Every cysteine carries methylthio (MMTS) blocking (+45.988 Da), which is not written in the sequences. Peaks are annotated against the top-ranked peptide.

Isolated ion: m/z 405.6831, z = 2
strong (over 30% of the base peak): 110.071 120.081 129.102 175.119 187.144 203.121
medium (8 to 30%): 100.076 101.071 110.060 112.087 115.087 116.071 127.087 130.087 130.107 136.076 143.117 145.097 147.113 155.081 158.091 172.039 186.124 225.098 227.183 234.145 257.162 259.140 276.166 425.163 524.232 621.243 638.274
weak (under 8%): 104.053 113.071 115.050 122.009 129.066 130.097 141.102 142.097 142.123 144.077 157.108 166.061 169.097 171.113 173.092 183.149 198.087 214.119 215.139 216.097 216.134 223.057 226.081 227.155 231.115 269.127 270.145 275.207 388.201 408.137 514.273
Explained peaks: 175.119: y1, 276.166: y2, 425.163: y3, 524.232: y4, 638.274: y5, 173.092: b2, 157.108: y1-H2O, 158.091: y1-NH3, 408.137: y3-NH3, 621.243: y5-NH3, 155.081: b2-H2O, 269.127: b3-H2O, 145.097: a2, 259.140: a3, 112.087: Imm-R-NH3
Proposed peptide: ATNVCTR (0.99)
Modifications: only the fixed ones; Formula: C30H55N11O11S2; Theoretical neutral mass: 809.3524 Da; Error: -0.9 ppm; Intensity explained: 27%; Backbone bonds with an ion: 5 of 6; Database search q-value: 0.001; Protein: SWI/SNF-related matrix-associated actin-dependent regulator of chromatin subfamily A member 5 (SMARCA5, O60264); Species: Homo sapiens; Residues the ladder does not order: A1-T2

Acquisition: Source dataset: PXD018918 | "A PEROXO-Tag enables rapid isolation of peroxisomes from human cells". The sample derives from Homo sapiens. The proteins underwent trypsin digestion. Acquisition instrument: Q Exactive HF-X.